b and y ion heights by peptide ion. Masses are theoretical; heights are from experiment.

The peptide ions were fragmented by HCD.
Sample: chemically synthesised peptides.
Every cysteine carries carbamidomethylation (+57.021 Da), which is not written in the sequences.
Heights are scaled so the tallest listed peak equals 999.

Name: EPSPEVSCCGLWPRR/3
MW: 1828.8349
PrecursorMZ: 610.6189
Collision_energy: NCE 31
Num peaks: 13
175.119 80 y1
227.103 150 b2
307.680 20 y4^2+
314.135 110 b3
392.732 10 y6^2+
428.273 20 y3
472.748 50 y7^2+
552.763 140 y8^2+
596.279 999 y9^2+
645.813 879 y10^2+
710.335 529 y11^2+
758.861 659 y12^2+
802.377 509 y13^2+

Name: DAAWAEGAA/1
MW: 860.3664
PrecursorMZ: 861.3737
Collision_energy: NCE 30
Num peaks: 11
161.092 40 y2
187.071 340 b2
218.114 180 y3
258.108 969 b3
347.156 90 y4
418.193 220 y5
444.188 759 b4
515.225 999 b5
604.273 60 y6
644.267 180 b6
701.289 220 b7

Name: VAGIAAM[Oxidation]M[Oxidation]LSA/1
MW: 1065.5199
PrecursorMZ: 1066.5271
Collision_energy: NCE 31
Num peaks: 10
228.134 440 b3
341.218 290 b4
412.255 400 b5
437.206 460 y4
483.293 539 b6
584.242 999 y5
630.328 819 b7
777.363 659 b8
890.447 390 b9
896.422 210 y9

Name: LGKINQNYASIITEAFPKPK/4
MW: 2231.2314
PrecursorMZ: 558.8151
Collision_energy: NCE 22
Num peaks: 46
147.113 20 y1
171.113 40 b2
235.160 20 y4^2+
244.166 50 y2
299.208 30 b3
308.694 20 y5^2+
327.700 70 b6^2+
381.897 10 y10^3+
384.722 170 b7^2+
408.734 20 y7^2+
410.908 30 y11^3+
412.292 30 b4
434.587 30 y12^3+
459.258 100 y8^2+
466.253 230 b8^2+
469.313 200 y4
488.941 50 y13^3+
501.772 120 b9^2+
515.800 280 y9^2+
526.956 30 y14^3+
545.288 120 b10^2+
569.642 20 y15^3+
572.342 140 y10^2+
601.830 50 b11^2+
607.656 20 y16^3+
615.858 759 y11^2+
645.351 10 y17^3+
651.377 999 y12^2+
654.393 70 b6
658.372 40 b12^2+
687.419 110 y6
688.049 60 y18^3+
707.056 420 y19^3+
708.896 20 b13^2+
732.909 270 y13^2+
768.436 100 b7
773.417 30 b14^2+
789.930 140 y14^2+
808.936 40 b15^2+
816.461 70 y7
853.959 10 y15^2+
917.509 120 y8
931.500 30 b8
1002.537 30 b9
1030.593 30 y9
1089.569 20 b10

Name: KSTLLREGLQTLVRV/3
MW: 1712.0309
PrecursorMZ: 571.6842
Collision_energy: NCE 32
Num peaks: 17
216.134 30 b2
274.187 20 y2
373.256 30 y3
486.340 30 y4
499.803 20 b9^2+
563.833 20 b10^2+
585.851 40 y10^2+
587.388 90 y5
642.393 110 y11^2+
698.935 120 y12^2+
699.451 80 b6
715.446 40 y6
749.459 410 y13^2+
792.975 999 y14^2+
798.483 70 b14^2+
885.552 20 y8
1014.594 10 y9

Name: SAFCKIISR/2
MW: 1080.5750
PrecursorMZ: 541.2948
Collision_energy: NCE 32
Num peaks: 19
159.076 240 b2
175.119 120 y1
262.151 190 y2
306.145 170 b3
308.711 40 y5^2+
375.235 400 y3
388.726 450 y6^2+
462.260 999 y7^2+
466.175 70 b4
488.319 689 y4
497.779 290 y8^2+
594.270 30 b5
616.414 759 y5
707.354 100 b6
776.445 799 y6
820.439 30 b7
907.471 20 b8
923.513 420 y7
994.550 10 y8

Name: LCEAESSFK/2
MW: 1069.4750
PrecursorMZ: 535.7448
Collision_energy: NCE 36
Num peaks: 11
147.113 290 y1
274.122 360 b2
294.181 380 y2
381.213 350 y3
403.165 50 b3
468.245 709 y4
479.203 100 y8^2+
597.288 360 y5
668.325 869 y6
797.368 999 y7
957.398 599 y8